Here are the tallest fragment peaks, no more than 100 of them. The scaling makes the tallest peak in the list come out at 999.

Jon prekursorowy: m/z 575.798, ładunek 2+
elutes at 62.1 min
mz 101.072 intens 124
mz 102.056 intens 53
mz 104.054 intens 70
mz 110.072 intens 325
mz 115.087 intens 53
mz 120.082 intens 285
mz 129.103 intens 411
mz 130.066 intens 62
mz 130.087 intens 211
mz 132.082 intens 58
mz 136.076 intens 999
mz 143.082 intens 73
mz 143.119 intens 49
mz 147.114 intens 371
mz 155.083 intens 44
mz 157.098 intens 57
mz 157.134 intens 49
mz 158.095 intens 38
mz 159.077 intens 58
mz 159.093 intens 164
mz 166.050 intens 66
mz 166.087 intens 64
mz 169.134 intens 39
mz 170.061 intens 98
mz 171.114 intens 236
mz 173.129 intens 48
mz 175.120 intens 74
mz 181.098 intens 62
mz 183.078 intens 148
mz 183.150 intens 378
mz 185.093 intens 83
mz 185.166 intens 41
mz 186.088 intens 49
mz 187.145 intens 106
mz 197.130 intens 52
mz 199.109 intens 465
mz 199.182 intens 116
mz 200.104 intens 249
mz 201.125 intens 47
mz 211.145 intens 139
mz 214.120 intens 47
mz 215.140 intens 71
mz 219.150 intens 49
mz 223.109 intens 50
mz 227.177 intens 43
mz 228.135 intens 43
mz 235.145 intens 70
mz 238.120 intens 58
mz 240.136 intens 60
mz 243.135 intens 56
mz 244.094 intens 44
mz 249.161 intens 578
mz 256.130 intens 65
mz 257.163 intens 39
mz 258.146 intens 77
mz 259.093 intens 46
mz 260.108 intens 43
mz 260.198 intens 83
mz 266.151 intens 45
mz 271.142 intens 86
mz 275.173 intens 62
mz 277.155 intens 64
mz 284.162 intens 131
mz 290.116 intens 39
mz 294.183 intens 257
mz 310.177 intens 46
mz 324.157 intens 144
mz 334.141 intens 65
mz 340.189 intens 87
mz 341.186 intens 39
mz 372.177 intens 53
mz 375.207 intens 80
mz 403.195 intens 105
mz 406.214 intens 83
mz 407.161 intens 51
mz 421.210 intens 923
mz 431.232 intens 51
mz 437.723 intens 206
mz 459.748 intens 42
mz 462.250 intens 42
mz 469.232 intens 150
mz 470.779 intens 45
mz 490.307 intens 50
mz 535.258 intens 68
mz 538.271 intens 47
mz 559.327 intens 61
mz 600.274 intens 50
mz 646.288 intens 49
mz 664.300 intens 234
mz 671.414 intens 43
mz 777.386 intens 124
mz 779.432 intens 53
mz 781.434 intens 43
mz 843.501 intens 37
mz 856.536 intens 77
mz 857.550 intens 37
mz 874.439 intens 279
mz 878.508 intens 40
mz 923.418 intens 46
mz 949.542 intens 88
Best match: YIPIEEMQK
Certainty: 0.99
Mods: none
Explained intensity: 37%
Bonds covered: 7 of 8
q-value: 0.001
From protein: Arc1p (ARC1, A0A1D8PSC8)
Observed mass: 1149.581 Da
Order not fixed by the main ion series: Y1-I2
Labelled peaks:
101.072	imm. Q
102.056	imm. E
104.054	imm. M
129.103	y(1)-H2O
130.087	y(1)-NH3
136.076	imm. Y
147.114	y(1)
249.161	a(2)
257.163	y(2)-H2O
258.146	y(2)-NH3
275.173	y(2)
277.155	b(2)
340.189	int. PIE
372.177	int. IEE
406.214	y(3)
437.723	y(7)++
469.232	int. PIEE
535.258	y(4)
600.274	int. PIEEM
646.288	y(5)-H2O
664.300	y(5)
777.386	y(6)
874.439	y(7)

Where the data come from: organism=Candida albicans. Sample details: material: isolated mitochondria; extract: FASP trypsin digest. Cleavage enzyme: trypsin. MS/MS on LTQ Orbitrap Elite, fragmentation by HCD.